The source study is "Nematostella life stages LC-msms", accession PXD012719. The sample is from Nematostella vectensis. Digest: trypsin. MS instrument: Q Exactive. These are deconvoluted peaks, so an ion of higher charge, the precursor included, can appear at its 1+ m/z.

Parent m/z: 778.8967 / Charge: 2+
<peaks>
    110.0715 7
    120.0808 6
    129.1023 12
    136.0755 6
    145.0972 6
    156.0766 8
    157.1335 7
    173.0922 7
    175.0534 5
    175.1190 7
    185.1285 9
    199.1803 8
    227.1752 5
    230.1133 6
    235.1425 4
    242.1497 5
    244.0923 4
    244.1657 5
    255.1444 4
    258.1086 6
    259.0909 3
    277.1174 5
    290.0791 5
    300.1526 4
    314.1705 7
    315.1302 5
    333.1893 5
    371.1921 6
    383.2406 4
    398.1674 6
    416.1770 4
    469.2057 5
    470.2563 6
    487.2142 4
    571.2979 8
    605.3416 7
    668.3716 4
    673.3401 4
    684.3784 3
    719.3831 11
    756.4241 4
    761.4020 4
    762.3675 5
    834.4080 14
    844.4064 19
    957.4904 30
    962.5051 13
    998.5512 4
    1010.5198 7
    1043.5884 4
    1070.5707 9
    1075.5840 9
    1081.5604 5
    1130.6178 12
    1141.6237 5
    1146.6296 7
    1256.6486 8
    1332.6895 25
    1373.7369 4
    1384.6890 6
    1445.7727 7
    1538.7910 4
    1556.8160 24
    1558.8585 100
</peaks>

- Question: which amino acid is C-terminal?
  That is arginine (R).

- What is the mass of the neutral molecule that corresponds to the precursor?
  The m/z less the proton mass (1.00728), all multiplied by 2, is 1555.779 Da.

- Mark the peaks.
  H immonium at 110.0715; a2+ at 145.0972; b2+ at 173.0922; y1+ at 175.1190; b3+ at 230.1133; int(GAD) at 244.0923; int(ADA) at 258.1086; int(DAI) at 300.1526; int(AGAD) at 315.1302; y3+ at 333.1893; int(ADAI) at 371.1921; b5-H2O+ at 398.1674; b5+ at 416.1770; b6-H2O+ at 469.2057; y4+ at 470.2563; b6+ at 487.2142; y5+ at 571.2979; y6+ at 684.3784; y7+ at 844.4064; y8+ at 957.4904; y9+ at 1070.5707; y10+ at 1141.6237; y11+ at 1256.6486; y13+ at 1384.6890

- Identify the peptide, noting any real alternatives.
  1. TAGADAIIC[Carbamidomethyl]LTHTGR	very strong

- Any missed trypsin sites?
  The peptide contains none.

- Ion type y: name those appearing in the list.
  y1, y3, y4, y5, y6, y7, y8, y9, y10, y11 and y13.